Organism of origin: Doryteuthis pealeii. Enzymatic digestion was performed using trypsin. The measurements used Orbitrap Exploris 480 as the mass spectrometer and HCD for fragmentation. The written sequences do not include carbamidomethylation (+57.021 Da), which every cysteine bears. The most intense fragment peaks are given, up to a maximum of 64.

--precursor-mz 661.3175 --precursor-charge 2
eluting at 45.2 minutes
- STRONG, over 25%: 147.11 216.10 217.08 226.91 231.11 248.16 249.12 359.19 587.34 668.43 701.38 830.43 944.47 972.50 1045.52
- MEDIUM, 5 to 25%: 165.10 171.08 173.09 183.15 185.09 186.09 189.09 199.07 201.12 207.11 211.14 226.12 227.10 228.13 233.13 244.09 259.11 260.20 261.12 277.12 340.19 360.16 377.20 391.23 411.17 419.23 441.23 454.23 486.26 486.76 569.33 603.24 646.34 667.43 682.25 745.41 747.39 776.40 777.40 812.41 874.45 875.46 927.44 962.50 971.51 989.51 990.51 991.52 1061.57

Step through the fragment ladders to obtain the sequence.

With m/z 661.3175 and charge 2+, the precursor has a neutral mass of 1320.620 Da.

y ladder (C-terminus first), start = water + proton (19.018):
y1 147.11: +128.09 = K
y2 248.16: +101.05 = T
y3 377.20: +129.04 = E
y5 587.34: +210.14 = a gap consistent with L/I + P
y6 701.38: +114.04 = N
y7 830.43: +129.05 = E
y8 944.47: +114.04 = N
y9 1045.52: +101.05 = T
Interval from the last y ion to the full peptide (MH+): 276.11 = a gap consistent with E + F

Reading, N- to C-terminus: [276.11]TNEN[210.14]ETK (unresolved stretches are given as masses).

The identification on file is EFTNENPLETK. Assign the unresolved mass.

Gap 276.11 -> EF (276.111)
Gap 210.14 -> PL (210.137)
Whole peptide: calculated 1320.620 Da, measured 1320.620.

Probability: 0.99
Ion assignments: {"a2": 249.12, "y5": 587.34, "y1": 147.11, "y2": 248.16, "y6": 701.38, "y9": 1045.52, "y3-H2O": 359.19, "y8": 944.47, "internal-TN": 216.10, "y7": 830.43, "internal-PLE": 340.19, "internal-NE": 244.09, "y3": 377.20, "b3-H2O": 360.16, "b2-H2O": 259.11, "b2": 277.12, "internal-ENPL": 454.23, "internal-PL": 211.14, "y5-H2O": 569.33, "y7-H2O": 812.41, "b5-H2O": 603.24, "internal-PL-CO": 183.15, "y8-NH3": 927.44, "internal-PLET": 441.23}